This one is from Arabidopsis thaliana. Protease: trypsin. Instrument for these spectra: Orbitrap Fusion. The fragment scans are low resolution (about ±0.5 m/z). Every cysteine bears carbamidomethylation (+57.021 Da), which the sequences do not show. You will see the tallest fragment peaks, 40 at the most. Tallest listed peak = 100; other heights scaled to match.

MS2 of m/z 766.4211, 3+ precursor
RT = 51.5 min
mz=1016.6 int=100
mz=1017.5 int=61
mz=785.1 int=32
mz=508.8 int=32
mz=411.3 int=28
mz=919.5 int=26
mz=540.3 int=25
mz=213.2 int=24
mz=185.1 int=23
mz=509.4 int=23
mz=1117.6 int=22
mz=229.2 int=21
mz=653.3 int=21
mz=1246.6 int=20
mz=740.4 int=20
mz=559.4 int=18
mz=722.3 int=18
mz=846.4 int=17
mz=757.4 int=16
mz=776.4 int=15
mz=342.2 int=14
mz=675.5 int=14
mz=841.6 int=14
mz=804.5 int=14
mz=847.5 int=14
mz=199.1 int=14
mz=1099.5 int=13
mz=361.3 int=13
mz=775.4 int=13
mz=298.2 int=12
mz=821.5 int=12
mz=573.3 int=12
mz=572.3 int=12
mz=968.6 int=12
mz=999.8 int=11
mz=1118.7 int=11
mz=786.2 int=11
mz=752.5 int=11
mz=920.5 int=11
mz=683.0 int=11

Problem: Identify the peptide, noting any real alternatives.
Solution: VLPTVIEISVETPDESQVTLK (high, 99%)

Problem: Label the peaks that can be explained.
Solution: 361.3 y3, 675.5 y6, 804.5 y7, 919.5 y8, 1016.6 y9, 508.8 y9^2, 1117.6 y10, 559.4 y10^2, 1246.6 y11, 1099.5 y20^2, 213.2 b2, 411.3 b4, 752.5 b7, 185.1 a2, 920.5 y8+i, 1017.5 y9+i, 1118.7 y10+i

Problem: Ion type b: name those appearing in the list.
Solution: b2, b4 and b7.

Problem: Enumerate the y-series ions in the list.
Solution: y3, y6, y7, y8, y9, y10, y11 and y20.